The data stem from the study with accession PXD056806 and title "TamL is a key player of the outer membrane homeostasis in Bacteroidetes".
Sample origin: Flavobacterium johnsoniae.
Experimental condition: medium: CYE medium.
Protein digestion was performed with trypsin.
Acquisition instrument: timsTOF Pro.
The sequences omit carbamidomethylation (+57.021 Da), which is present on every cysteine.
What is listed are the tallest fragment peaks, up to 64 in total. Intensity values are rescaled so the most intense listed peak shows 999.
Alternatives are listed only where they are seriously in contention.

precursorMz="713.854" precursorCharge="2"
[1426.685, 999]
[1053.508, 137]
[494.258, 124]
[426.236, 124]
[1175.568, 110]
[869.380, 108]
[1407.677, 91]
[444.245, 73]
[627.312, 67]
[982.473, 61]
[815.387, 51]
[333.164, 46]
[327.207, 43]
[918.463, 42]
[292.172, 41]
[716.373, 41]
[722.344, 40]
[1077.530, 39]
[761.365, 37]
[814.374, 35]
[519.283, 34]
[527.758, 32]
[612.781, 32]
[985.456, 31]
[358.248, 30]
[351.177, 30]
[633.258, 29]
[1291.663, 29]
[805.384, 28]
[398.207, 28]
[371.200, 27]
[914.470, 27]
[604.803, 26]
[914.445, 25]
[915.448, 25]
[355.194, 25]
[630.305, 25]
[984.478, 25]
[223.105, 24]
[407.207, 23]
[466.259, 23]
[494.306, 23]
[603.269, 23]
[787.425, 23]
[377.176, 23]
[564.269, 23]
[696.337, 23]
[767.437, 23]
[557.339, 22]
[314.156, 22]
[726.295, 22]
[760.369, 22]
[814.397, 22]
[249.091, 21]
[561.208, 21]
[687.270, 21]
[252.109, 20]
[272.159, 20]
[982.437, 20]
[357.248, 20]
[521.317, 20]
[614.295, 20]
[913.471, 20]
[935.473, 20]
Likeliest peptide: TASLAIM(+15.99)NNPSYK as its M+1 isotope
Estimated confidence: 85%
Also possible: none close
Molecular formula: C61H100N16O21S
Calculated monoisotopic mass: 1424.6970 Da
Neutral mass: 1425.693 Da (M+1 peak)
Stretches of unproven order: T1-A2, S3-L4, P10-K13
Peak assignments:
272.159	internal-ASL
355.194	b4-H2O
426.236	b5-H2O
444.245	b5
494.258	y4
557.339	b6
627.312	y11^2
722.344	y6
805.384	y7-CH4SO
869.380	y7
914.445	b9-H2O
915.448	b9-H2O 13C
918.463	y8-CH4SO
982.473	y8
1053.508	y9